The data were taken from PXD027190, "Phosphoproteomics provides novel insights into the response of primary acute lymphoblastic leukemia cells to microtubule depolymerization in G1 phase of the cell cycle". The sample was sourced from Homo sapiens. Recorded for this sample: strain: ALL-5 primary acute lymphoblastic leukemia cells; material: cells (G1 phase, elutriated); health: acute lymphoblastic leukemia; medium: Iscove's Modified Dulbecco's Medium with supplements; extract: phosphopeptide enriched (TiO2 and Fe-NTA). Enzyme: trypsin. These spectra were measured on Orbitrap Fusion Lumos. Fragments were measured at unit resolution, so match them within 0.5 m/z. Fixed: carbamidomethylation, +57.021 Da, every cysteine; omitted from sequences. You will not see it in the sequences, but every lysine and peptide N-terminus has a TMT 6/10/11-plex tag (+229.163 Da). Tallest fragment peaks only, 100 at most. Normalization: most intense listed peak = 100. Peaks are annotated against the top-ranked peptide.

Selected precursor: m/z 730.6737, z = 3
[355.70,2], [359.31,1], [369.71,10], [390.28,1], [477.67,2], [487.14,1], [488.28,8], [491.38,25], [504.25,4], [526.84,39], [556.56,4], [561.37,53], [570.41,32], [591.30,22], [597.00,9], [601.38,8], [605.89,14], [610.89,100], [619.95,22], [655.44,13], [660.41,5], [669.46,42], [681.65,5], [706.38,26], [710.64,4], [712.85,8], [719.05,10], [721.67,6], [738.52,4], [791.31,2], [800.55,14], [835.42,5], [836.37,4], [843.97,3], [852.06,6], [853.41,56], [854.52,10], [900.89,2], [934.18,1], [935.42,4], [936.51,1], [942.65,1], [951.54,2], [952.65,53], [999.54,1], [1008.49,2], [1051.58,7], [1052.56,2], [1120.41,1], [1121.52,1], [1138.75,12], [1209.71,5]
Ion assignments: 390.28 is y3; 504.25 is y4; 591.30 is y5; 706.38 is y6; 853.41 is y7; 952.65 is y8; 1051.58 is y9; 1138.75 is y10; 1209.71 is y11; 852.06 is y14^2+; 488.28 is b2; 601.38 is b3; 738.52 is b4; 369.71 is b4^2+; 491.38 is b5^2+; 619.95 is b8^2+; 669.46 is b9^2+; 800.55 is b11^2+; 843.97 is b12^2+; 935.42 is y8-NH3; 610.89 is b8-H2O^2+; 660.41 is b9-H2O^2+; 854.52 is y7 isotope; 936.51 is y8-NH3 isotope
Match: EELHY[Phospho]ASVVFDSNTNR (high)
Chemical formula: C89[13C]4H142N24[15N]O34P
Monoisotopic mass: 2188.9993 Da
Mass error: -0.0 ppm
Explained intensity: 66%
Bonds covered: 12 of 15
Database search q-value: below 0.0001
From protein: CMRF35-like molecule 8 (CD300A, Q9UGN4)
Observed mass: 2188.999 Da
Residues the ladder does not order: E1-E2, T14-R16